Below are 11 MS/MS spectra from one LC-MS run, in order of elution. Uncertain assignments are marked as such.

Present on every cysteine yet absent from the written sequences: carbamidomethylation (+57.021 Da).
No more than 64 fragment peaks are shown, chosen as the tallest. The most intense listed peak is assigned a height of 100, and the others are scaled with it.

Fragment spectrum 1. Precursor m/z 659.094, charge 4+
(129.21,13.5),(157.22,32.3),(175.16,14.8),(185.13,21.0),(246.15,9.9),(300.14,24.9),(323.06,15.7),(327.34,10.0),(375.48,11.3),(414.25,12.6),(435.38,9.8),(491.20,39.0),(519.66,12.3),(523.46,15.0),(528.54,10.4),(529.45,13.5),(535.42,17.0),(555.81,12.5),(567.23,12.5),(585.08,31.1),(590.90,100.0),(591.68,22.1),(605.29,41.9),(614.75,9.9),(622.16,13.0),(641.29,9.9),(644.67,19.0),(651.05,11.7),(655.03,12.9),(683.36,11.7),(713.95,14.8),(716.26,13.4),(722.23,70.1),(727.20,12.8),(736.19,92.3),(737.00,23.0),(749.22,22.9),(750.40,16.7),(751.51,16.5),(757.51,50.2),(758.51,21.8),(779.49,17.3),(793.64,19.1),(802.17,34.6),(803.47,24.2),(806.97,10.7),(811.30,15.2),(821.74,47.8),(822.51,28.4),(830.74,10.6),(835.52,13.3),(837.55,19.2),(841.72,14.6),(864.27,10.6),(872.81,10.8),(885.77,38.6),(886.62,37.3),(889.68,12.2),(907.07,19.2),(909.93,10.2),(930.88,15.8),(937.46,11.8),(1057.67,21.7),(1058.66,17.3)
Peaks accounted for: none made
Peptide matches: not identified

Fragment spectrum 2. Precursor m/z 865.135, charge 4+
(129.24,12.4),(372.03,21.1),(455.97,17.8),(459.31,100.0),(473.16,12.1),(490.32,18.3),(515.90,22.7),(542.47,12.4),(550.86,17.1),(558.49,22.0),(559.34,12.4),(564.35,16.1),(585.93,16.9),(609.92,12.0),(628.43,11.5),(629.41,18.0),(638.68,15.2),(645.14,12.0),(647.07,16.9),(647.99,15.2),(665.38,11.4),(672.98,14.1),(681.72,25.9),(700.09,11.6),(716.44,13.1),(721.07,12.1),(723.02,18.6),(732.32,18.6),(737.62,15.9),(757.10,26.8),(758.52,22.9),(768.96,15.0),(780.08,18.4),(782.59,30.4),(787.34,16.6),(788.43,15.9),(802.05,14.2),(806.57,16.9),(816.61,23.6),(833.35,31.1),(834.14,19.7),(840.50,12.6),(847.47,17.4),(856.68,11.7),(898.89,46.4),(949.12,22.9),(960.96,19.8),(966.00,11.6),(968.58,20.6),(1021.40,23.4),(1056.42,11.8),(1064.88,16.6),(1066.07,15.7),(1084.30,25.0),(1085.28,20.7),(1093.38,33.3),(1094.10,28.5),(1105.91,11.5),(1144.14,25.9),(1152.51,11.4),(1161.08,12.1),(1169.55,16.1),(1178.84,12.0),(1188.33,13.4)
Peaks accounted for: 459.31 -> y4, 558.49 -> y5, 758.52 -> y7, 782.59 -> y15 2+, 833.35 -> y16 2+, 898.89 -> y17 2+, 949.12 -> y18 2+, 1021.40 -> y20 2+, 1064.88 -> y21 2+, 1093.38 -> y22 2+, 665.38 -> b8, 737.62 -> b18 2+, 840.50 -> y8-NH3, 473.16 -> b6-H2O, 1084.30 -> b13 or y22-H2O 2+
Peptide matches:
1. SGSGTTSSSASSSSTGSGSTMTTTGDGDCVVTVPSKK selected as M+1: 90%
Modified residues: only the fixed ones

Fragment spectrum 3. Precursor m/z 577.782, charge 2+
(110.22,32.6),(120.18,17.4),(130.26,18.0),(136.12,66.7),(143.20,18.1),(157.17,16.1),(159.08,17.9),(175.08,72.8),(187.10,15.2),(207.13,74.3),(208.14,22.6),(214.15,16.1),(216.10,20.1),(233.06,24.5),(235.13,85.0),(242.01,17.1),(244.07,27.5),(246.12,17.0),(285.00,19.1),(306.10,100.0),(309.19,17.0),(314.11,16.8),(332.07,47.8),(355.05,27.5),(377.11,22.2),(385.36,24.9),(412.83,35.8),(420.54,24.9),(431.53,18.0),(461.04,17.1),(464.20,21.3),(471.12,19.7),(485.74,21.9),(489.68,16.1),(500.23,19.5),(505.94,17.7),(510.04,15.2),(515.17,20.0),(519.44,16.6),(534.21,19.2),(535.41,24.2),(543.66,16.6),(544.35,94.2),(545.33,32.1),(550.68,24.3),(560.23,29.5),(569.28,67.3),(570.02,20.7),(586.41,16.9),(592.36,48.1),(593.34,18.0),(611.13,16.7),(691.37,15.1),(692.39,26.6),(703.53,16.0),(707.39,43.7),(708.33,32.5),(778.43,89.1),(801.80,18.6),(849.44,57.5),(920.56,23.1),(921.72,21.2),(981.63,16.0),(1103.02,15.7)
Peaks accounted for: 175.08 -> y1, 246.12 -> y2, 464.20 -> y4, 535.41 -> y5, 592.36 -> y6, 707.39 -> y7, 778.43 -> y8, 849.44 -> y9, 920.56 -> y10, 461.04 -> y10 2+, 235.13 -> b2, 306.10 -> b3, 377.11 -> b4, 691.37 -> b8, 157.17 -> y1-H2O, 207.13 -> a2, 120.18 -> imm F, 136.12 -> imm Y, 593.34 -> y6 iso1
Peptide matches:
1. AYAAAN(+0.98)GAAFAR: 98%
Modified residues: deamidation on N6

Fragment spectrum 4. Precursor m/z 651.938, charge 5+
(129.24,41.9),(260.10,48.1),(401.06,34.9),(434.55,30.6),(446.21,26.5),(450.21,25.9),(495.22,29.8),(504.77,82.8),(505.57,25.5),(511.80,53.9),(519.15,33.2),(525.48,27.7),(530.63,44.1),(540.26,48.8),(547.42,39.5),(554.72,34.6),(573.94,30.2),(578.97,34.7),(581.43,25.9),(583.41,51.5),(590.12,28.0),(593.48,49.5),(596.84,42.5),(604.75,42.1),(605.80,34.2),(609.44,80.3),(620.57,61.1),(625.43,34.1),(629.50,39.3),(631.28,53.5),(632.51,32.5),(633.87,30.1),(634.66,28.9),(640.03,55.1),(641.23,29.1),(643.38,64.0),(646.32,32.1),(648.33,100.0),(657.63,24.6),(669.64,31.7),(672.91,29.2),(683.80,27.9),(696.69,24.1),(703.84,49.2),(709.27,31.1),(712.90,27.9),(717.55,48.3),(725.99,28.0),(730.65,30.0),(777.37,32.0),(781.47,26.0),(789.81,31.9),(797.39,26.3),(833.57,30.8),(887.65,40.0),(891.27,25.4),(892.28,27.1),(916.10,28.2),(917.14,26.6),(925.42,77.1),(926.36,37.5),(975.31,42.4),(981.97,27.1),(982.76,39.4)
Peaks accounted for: 260.10 -> y2, 446.21 -> y4, 631.28 -> y6, 925.42 -> y19 2+, 450.21 -> b8 2+, 604.75 -> b11 2+, 703.84 -> b13 2+, 833.57 -> b16 2+, 672.91 -> b20 3+, 916.10 -> y19-H2O 2+, 648.33 -> parent-H2O 5+
Peptide matches:
1. VDASQIREHATVVGSDGGHVGTVDHVGKGEIK selected as M+1: 99%
Modified residues: none

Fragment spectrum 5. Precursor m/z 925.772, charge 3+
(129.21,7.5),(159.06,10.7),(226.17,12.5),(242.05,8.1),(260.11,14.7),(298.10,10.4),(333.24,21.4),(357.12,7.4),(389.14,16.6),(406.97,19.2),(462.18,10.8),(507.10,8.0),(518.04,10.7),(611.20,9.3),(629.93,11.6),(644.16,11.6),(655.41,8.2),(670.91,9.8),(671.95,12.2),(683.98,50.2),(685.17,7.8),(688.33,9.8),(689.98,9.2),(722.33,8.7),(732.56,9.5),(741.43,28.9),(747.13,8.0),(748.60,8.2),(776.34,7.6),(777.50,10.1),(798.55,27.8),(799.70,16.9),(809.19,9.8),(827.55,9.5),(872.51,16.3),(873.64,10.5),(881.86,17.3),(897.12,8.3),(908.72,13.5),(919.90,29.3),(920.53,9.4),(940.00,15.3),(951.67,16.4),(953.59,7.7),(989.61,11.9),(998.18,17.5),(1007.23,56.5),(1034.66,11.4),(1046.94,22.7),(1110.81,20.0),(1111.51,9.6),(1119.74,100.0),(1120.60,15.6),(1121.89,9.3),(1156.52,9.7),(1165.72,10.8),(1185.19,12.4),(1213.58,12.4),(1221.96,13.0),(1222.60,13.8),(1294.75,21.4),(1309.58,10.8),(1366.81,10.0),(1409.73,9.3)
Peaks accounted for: 333.24 -> y2, 798.55 -> y6, 1034.66 -> y8, 518.04 -> y8 2+, 1222.60 -> y10, 1309.58 -> y11, 655.41 -> y11 2+, 1366.81 -> y12, 683.98 -> y12 2+, 741.43 -> y13 2+, 827.55 -> y15 2+, 1007.23 -> y18 2+, 671.95 -> y18 3+, 1119.74 -> y20 2+, 747.13 -> y20 3+, 1185.19 -> y21 2+, 260.11 -> b3, 1294.75 -> b12, 1409.73 -> b13, 940.00 -> b18 2+, 989.61 -> b19 2+, 1121.89 -> b21 2+, 748.60 -> b21 3+, 1221.96 -> b23 2+, 129.21 -> y1-H2O, 242.05 -> b3-H2O, 389.14 -> b4-H2O, 1156.52 -> b22-H2O 2+, 777.50 -> b15 2+ or b22 3+, 1165.72 -> y9 or b22 2+, 919.90 -> parent-H2O 3+, 799.70 -> y6 iso1
Peptide matches:
1. SATFMPKPVYGDN(+0.98)GSGMHVHQSIWK: 99%
Modified residues: deamidation on N13

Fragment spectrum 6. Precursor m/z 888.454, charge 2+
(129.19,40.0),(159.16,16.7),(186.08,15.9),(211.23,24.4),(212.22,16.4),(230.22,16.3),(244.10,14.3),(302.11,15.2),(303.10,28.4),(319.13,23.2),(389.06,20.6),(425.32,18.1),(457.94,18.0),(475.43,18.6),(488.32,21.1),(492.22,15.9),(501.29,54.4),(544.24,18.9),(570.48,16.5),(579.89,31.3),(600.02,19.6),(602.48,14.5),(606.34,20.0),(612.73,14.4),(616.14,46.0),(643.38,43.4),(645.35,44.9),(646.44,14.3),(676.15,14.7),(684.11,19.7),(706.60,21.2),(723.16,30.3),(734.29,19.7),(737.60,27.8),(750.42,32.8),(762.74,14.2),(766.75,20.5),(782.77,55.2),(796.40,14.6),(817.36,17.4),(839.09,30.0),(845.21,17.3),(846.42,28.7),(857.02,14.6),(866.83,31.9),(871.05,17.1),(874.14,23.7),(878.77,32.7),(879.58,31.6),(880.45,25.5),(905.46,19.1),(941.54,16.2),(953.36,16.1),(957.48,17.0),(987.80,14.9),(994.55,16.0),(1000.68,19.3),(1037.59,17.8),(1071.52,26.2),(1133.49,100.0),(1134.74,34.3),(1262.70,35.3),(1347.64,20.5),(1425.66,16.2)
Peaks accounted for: 389.06 -> y3, 645.35 -> y6, 905.46 -> y8, 1133.49 -> y10, 1347.64 -> y12, 817.36 -> y15 2+, 244.10 -> b2, 544.24 -> b5, 643.38 -> b6, 129.19 -> y1-H2O, 646.44 -> y6 iso1
Peptide matches:
1. (+43.01)-VTGKDVPMPYAANLEK: 75%
2. another sequence or form: 25%

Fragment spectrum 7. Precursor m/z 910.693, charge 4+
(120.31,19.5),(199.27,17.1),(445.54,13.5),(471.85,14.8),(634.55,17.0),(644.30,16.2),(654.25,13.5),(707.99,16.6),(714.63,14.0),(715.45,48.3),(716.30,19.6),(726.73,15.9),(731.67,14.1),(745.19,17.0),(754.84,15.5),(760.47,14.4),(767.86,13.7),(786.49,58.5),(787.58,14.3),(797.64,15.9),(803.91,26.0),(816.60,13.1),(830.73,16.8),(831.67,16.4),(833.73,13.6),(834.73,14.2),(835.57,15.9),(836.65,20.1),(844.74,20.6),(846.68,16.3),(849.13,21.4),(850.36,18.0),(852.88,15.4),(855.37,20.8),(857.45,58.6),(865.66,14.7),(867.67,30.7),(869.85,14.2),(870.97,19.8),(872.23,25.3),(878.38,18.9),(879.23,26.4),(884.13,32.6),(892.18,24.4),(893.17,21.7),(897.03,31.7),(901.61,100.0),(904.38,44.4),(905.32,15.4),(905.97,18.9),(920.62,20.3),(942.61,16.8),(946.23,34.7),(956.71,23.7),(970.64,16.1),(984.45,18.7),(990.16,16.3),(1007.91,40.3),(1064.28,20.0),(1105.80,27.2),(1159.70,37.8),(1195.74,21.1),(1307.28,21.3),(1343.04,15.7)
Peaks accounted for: 644.30 -> y6, 715.45 -> y7, 786.49 -> y8, 857.45 -> y9, 956.71 -> y10, 833.73 -> b14 2+, 1105.80 -> b20 2+, 1195.74 -> b22-H2O 2+, 120.31 -> imm F, 716.30 -> y7 iso1, 787.58 -> y8 iso1
Peptide matches:
1. GQM(+15.99)LPFEPMDHRPLLGSTGEPTFGAVAAANNSGPR selected as M+1: 55%
2. GQMLPFEPM(+15.99)DHRPLLGSTGEPTFGAVAAANNSGPR selected as M+1: 35%
Too few site-determining ions to place the modification firmly.

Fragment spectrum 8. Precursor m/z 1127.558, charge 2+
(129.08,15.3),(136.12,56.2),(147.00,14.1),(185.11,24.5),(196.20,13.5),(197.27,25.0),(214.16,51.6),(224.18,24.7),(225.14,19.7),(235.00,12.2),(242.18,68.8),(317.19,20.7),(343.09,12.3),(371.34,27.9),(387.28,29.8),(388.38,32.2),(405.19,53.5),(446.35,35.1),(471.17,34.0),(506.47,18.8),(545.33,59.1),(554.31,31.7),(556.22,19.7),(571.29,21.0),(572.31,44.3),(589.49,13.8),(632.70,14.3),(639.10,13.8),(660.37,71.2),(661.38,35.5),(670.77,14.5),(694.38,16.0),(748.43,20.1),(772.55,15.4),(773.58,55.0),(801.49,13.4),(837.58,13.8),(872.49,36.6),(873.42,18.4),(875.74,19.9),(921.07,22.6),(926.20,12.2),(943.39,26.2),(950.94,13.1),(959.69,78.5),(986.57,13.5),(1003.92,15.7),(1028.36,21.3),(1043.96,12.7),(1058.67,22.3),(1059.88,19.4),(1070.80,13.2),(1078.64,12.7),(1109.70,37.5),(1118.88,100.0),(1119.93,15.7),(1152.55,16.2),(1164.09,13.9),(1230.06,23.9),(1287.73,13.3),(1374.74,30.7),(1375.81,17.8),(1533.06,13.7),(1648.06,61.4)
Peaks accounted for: 147.00 -> y1, 317.19 -> y3, 446.35 -> y4, 545.33 -> y5, 660.37 -> y6, 773.58 -> y7, 872.49 -> y8, 959.69 -> y9, 1058.67 -> y10, 1287.73 -> y12, 1374.74 -> y13, 1648.06 -> y16, 242.18 -> b2, 405.19 -> b3, 506.47 -> b4, 129.08 -> y1-H2O, 224.18 -> b2-H2O, 387.28 -> b3-H2O, 589.49 -> b5-H2O, 214.16 -> a2, 694.38 -> a6, 1118.88 -> parent-H2O 2+, 136.12 -> imm Y, 661.38 -> y6 iso1, 873.42 -> y8 iso1, 1375.81 -> y13 iso1
Peptide matches:
1. QLYTTN(+0.98)GTSNDVSVIDVEGLK: 95%
Modified residues: deamidation on N6

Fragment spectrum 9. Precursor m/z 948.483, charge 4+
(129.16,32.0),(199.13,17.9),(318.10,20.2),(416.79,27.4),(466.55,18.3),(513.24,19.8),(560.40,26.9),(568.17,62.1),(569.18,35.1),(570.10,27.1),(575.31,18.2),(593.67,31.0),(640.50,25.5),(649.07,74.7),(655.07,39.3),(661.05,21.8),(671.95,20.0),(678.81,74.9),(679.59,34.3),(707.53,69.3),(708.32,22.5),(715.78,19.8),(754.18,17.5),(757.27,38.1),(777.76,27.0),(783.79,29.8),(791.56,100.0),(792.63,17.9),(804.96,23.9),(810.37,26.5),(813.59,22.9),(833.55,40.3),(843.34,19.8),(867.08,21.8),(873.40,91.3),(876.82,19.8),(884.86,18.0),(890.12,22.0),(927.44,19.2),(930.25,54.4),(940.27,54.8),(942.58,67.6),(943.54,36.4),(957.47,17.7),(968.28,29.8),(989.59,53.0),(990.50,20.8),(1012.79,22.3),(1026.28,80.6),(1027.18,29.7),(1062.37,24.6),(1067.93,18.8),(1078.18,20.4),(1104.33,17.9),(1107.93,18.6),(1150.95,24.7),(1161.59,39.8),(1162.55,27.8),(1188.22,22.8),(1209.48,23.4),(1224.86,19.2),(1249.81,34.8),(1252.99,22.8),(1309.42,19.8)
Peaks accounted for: 575.31 -> y5, 989.59 -> y9, 1161.59 -> y11, 1309.42 -> y26 2+, 568.17 -> b5, 466.55 -> b8 2+, 671.95 -> b13 2+, 707.53 -> b14 2+, 791.56 -> b16 2+, 593.67 -> b18 3+, 940.27 -> b19 2+, 661.05 -> b20 3+, 1026.28 -> b21 2+, 1107.93 -> b22 2+, 810.37 -> b24 3+, 129.16 -> a1, 1104.33 -> y10 or y21 2+, 990.50 -> y9 iso1, 1162.55 -> y11 iso1
Peptide matches:
1. RTGRPAYELAGVAAPAPVTTAYTLSLGDPDAMEEAAR selected as M+2: 99%
Modified residues: none

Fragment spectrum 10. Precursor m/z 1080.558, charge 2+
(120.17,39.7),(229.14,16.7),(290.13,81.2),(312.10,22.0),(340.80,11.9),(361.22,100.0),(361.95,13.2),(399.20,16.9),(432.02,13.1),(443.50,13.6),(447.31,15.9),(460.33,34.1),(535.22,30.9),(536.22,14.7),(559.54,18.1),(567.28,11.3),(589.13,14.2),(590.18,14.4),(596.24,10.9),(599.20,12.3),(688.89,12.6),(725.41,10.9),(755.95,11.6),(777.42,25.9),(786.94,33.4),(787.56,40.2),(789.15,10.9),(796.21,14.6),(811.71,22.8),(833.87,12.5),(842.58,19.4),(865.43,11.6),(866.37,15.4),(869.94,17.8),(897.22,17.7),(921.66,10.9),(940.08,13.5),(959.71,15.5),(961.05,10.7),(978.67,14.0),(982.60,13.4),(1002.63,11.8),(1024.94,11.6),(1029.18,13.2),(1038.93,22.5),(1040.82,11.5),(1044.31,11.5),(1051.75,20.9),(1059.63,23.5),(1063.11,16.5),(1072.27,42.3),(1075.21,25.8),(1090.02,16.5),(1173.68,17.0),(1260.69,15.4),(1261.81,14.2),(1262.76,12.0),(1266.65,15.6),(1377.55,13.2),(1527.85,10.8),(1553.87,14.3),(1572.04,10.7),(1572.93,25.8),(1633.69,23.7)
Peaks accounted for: 535.22 -> y5, 777.42 -> y8, 1173.68 -> y12, 1260.69 -> y13, 290.13 -> b2, 361.22 -> b3, 460.33 -> b4, 1553.87 -> y16-H2O, 120.17 -> imm F, 536.22 -> y5 iso1, 1261.81 -> y13 iso1
Peptide matches:
1. (+43.01)-VFAVEPVDSPVISGGQPGPHK: 40%
2. another sequence or form: 60%

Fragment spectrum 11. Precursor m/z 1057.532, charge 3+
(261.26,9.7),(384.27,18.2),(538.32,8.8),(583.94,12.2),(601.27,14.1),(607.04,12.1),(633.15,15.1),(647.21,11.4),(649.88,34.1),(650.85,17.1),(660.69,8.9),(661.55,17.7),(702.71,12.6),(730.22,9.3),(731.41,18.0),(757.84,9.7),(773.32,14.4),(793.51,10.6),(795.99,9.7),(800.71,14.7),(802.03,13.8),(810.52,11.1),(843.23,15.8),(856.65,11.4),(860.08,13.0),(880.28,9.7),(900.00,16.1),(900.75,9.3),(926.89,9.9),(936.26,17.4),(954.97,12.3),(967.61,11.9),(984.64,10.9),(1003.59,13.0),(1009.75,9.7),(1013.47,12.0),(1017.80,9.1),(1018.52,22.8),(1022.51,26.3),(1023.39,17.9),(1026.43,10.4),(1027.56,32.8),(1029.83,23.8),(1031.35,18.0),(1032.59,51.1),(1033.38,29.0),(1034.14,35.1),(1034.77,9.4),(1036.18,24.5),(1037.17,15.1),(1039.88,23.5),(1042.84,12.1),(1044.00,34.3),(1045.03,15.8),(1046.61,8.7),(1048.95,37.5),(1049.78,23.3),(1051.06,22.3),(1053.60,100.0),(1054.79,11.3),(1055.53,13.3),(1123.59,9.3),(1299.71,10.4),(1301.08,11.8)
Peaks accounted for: none made
Peptide matches: unidentified

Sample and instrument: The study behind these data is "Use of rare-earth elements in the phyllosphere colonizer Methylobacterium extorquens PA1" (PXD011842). Taxon: Methylorubrum extorquens PA1. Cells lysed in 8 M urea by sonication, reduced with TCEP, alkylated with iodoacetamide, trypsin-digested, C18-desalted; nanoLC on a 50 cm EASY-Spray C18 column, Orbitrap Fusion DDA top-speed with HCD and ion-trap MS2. Sample conditions: strain: PA1; material: bacterial cells; setting: in planta (Arabidopsis thaliana phyllosphere). Protease for the digest: trypsin. The instrument in this experiment was Orbitrap Fusion; ions were fragmented by HCD. MS2 resolution: low (0.5 m/z tolerance).